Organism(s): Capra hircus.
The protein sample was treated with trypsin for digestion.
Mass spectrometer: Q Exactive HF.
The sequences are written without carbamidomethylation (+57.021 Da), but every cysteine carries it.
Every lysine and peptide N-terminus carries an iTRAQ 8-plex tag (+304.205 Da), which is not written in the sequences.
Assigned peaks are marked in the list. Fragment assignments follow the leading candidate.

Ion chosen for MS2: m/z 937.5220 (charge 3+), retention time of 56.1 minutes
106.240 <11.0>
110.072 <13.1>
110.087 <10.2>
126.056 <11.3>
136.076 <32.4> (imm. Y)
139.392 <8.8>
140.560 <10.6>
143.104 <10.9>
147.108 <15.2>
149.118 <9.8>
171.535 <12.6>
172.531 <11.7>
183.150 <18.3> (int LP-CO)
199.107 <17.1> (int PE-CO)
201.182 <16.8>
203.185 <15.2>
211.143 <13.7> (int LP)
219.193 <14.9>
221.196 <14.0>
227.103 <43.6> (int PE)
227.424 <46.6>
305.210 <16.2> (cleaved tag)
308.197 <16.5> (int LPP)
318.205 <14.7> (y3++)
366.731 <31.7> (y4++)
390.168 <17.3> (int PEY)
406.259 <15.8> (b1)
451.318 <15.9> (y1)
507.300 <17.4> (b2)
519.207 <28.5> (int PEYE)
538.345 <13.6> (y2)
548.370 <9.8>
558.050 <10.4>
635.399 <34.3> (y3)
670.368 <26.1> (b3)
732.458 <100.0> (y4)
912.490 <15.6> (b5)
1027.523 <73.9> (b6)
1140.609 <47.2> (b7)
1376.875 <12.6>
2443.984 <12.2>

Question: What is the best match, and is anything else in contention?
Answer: TTYLEDLPPLPEYELPPSK, probability 90%

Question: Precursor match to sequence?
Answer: Calculation gives m/z 937.5156, hence an error of +6.8 ppm.

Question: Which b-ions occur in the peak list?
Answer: b1, b2, b3, b5, b6 and b7.

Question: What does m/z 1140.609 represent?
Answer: That's b7 at m/z 1140.609, in other words the first 7 residues (TTYLEDL), charge 1+.

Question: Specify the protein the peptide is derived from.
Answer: G-rich sequence factor 1 (GRSF1, A0A452FJP7), residues 123 to 141 (shared; other genes: 4).